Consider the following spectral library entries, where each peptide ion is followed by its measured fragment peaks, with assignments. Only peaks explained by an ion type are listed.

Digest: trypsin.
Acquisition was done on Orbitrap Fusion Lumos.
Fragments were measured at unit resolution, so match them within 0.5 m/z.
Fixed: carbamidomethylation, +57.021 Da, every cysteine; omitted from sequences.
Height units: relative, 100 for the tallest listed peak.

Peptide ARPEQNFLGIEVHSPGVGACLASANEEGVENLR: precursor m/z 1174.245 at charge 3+
110.09 67 H immonium
175.14 17 y1
211.11 27 b2-NH3
228.22 17 b2
402.31 19 y3
454.31 11 b4
507.55 19 b9^2
531.36 12 y4
564.28 9 b5-H2O or b10^2
628.57 28 b11^2
678.03 9 b12^2
687.43 33 y6
688.38 9 y6+i
746.38 37 b13^2
789.89 45 b14^2
816.42 21 y7
838.71 10 b15^2
867.44 36 b16^2
902.74 20 b26^3
916.76 29 b17^2
928.49 10 a8 or y8-NH3
945.30 24 b18^2 or y8
956.52 15 b8
957.42 11 b8+i
972.29 100 y19^2
980.61 14 b19^2 or y28^3
1013.63 13 b9
1015.49 16 y20^2
1059.55 15 y9
1060.69 24 b20^2
1084.26 14 y21^2
1117.33 13 b21^2
1126.66 13 b10
1127.62 9 b10+i
1130.54 13 y10
1153.08 11 b22^2
1217.59 22 y11
1218.59 15 y11+i
1255.64 23 b11
1256.65 20 b11+i
1288.66 17 y12
1289.59 10 y12+i
1354.71 16 b12
Conf.: 0.99

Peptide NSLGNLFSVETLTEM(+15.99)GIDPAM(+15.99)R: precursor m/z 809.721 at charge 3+
120.19 11 F immonium
174.07 12 a2
175.10 10 y1
202.17 17 b2
245.72 8 y4^2
297.14 10 b3-H2O
315.25 21 b3
372.23 8 b4
388.22 14 y7^2
461.88 8 y8^2
469.23 10 b5-NH3
490.27 100 y4
491.26 25 y4+i
581.47 7 b6-H2O
582.27 17 b6-NH3 or b11^2
599.37 15 b6
605.27 48 y5
606.22 15 y5+i
718.45 11 y6 or a7
729.44 12 b7-NH3
775.35 38 y7
776.36 14 y7+i
815.47 8 b8-H2O
922.38 13 y8
1051.49 9 y9
1152.43 9 y10
Conf.: 0.99

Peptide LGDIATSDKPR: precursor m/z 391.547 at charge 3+
143.10 19 a2
171.23 26 b2
175.19 54 y1
272.21 42 y2
286.21 60 b3
301.87 29 y5^2
352.43 44 y6^2
383.36 19 y3-NH3
400.31 81 y3
401.29 30 y3+i
435.46 20 y8-H2O^2
444.59 25 y8^2
515.34 21 y4
530.63 30 y10^2
602.41 57 y5
703.40 100 y6
774.45 89 y7
Conf.: 0.99